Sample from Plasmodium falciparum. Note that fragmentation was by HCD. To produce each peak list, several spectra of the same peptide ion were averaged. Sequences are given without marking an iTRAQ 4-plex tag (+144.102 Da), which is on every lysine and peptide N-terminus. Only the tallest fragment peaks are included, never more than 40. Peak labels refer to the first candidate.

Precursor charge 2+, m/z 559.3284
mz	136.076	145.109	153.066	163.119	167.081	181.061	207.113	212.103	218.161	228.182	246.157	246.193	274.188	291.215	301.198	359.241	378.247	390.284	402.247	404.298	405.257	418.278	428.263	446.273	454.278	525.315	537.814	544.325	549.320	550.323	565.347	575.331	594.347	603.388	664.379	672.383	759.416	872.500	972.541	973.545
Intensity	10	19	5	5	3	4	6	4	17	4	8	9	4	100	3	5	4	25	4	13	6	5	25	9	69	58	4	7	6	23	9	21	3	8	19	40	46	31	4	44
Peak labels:
- 291.215: y1 +K
- 454.278: y2 +Y
- 525.315: y3 +A
- 672.383: y4 +F
- 759.416: y5 +S
- 872.500: y6 +L
- 246.157: b1 +T
- 359.241: b2 +L
- 446.273: b3 +S
- 664.379: b5 +FA
- 274.188: y1-NH3
- 428.263: b3-H2O
- 575.331: b4-H2O
- 218.161: a1
- 418.278: a3
- 550.323: precursor-H2O^2+
- 136.076: immonium Y
- 145.109: cleaved tag
Ranked matches: {"TLSFAYK": "99%"}
PTMs: only the fixed ones
Theoretical neutral mass: 1116.6423 Da
Share of listed intensity explained: 74%